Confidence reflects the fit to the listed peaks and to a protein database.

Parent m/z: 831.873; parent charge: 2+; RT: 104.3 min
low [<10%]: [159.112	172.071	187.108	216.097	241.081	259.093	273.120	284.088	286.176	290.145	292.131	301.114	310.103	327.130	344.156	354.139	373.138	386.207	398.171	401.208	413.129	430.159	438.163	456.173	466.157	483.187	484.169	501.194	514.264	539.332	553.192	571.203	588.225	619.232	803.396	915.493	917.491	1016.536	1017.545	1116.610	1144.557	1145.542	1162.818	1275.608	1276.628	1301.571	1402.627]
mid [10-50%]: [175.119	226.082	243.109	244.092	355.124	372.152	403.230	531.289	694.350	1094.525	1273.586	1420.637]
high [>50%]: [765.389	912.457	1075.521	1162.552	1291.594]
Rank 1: AGNEESYFAYQLDR, probability 99%
Chemical formula: C73H103N19O26 | Calculated monoisotopic mass: 1661.7322 Da | Share of listed intensity explained: 82% | Backbone bonds with an ion: 11 of 13 | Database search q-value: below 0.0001 | Observed mass: 1661.731 Da | Order not shown by the fragments: A1-N3
Explained peaks:
175.119 y1
290.145 y2
403.230 y3
531.289 y4
694.350 y5
765.389 y6
912.457 y7
1075.521 y8
1162.552 y9
1291.594 y10
1420.637 y11
243.109 b3
372.152 b4
501.194 b5
588.225 b6
273.120 y2-NH3
386.207 y3-NH3
514.264 y4-NH3
1273.586 y10-H2O
1402.627 y11-H2O
226.082 b3-NH3
354.139 b4-H2O
355.124 b4-NH3
483.187 b5-H2O
484.169 b5-NH3
571.203 b6-NH3
344.156 a4
172.071 internal-GN
216.097 internal-NE-CO
241.081 internal-EE-H2O
244.092 internal-NE
259.093 internal-EE
292.131 internal-YQ
301.114 internal-GNE
373.138 internal-NEE
398.171 internal-SYF
430.159 internal-GNEE

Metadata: Conditions of this sample: organism: Bdellovibrio bacteriovorus; material: cells; extract: whole cell extract; method: Q Exactive, HCD, 120 min gradient. Cleavage enzyme: trypsin. Fragmentation used: HCD.